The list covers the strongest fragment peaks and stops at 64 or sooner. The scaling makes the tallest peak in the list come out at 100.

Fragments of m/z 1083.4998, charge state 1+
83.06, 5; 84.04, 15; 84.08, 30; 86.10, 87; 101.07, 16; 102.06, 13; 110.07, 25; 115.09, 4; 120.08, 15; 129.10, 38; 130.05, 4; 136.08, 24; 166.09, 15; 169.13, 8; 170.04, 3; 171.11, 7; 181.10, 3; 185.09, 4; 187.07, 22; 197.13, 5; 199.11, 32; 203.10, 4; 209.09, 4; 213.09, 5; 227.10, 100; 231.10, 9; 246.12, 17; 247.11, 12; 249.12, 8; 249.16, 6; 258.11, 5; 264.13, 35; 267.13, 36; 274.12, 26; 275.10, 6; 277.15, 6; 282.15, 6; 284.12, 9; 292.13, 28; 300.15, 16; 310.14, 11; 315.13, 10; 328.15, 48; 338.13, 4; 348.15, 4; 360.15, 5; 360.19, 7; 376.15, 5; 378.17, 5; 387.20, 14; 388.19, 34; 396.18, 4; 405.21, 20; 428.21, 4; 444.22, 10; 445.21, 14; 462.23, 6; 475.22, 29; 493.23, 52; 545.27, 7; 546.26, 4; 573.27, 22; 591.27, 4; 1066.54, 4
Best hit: QYLGEPETF - 99%
Molecular formula: C50H70N10O17 | Precursor mass error: +0.4 ppm | Intensity explained: 53% | Taxon: Homo sapiens | Neutral mass: 1082.493 Da | Residues the ladder does not order: Q1-Y2
Annotation: E-18 immonium = 84.04, L/I immonium = 86.10, a1 = 101.07, E immonium = 102.06, F immonium = 120.08, Y immonium = 136.08, y1 = 166.09, y2-18 = 249.12, a2 = 264.13, y2 = 267.13, int(LGE-18) = 282.15, int(GEP) = 284.12, b2 = 292.13, int(LGE) = 300.15, int(PET-18) = 310.14, int(PET) = 328.15, y3-18 = 378.17, y3 = 396.18, b3 = 405.21, b4-18 = 444.22, b4-17 = 445.21, b4 = 462.23, y4-18 = 475.22, y4 = 493.23, b5-18 = 573.27, b5 = 591.27

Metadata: Derived from Homo sapiens. Protease treatment was omitted before the peptides were measured. Instrument for these spectra: Q Exactive.